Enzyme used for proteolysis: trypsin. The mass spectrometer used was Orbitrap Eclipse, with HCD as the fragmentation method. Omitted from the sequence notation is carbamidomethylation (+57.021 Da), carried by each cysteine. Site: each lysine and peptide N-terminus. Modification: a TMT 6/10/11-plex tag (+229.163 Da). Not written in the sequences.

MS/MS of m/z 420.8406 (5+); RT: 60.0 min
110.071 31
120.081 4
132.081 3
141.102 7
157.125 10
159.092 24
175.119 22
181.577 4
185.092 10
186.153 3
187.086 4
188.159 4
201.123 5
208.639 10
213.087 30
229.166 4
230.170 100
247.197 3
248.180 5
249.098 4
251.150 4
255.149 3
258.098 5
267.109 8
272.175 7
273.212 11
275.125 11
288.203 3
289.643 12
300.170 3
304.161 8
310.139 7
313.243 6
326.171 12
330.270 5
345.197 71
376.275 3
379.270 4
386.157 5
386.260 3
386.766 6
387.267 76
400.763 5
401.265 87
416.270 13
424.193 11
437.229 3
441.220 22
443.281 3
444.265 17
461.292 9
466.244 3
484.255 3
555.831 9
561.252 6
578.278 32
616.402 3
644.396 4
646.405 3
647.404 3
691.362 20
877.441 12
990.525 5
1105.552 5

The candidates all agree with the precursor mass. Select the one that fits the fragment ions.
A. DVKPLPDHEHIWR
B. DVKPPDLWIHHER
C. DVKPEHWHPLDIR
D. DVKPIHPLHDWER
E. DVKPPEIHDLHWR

B, i.e. DVKPPDLWIHHER. b and y ions matched to peaks: 5 for A, 13 for B, 5 for C, 5 for D and 6 for E.

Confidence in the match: secure, 99%
Annotated peaks: 110.071 H immonium | 159.092 W immonium | 175.119 y1 | 185.092 PD-CO internal | 213.087 PD internal | 230.170 whole tag | 249.098 HE-H2O internal | 251.150 IH internal | 267.109 HE internal | 272.175 LW-CO internal | 275.125 HH internal | 289.643 y4 2+ | 300.170 LW internal | 304.161 y2 | 310.139 PPD internal | 326.171 PDL internal | 345.197 b1 | 401.265 b3 2+ | 416.270 a2 | 424.193 y3-NH3 | 437.229 WIH internal | 441.220 y3 | 444.265 b2 | 555.831 b6 2+ | 561.252 y4-NH3 | 578.278 y4 | 691.362 y5 | 877.441 y6 | 990.525 y7 | 1105.552 y8